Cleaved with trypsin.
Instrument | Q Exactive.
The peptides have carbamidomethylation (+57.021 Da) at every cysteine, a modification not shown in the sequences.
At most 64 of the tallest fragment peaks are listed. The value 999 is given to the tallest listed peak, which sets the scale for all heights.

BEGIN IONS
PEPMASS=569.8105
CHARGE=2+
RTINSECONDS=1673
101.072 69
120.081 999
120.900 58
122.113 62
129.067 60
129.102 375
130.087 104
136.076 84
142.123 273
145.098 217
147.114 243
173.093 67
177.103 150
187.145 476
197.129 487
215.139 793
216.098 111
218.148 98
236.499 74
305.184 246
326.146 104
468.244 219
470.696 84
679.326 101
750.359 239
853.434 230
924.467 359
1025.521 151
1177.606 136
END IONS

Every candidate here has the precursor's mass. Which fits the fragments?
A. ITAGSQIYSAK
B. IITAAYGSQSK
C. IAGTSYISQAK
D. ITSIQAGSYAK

A: ITAGSQIYSAK. Matched fragment ions of the b and y series: 8 for A, 2 for B, 3 for C and 6 for D.

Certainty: 0.99
Peak assignments: 101.072 is Imm-Q, 129.067 is internal AG, 129.102 is y1-H2O+, 130.087 is y1-NH3+, 136.076 is Imm-Y, 145.098 is internal TA-CO, 147.114 is y1+, 173.093 is internal TA, 187.145 is a2+, 197.129 is b2-H2O+, 215.139 is b2+, 216.098 is internal SQ, 218.148 is y2+, 305.184 is y3+, 468.244 is y4+, 853.434 is y8+, 924.467 is y9+, 1025.521 is y10+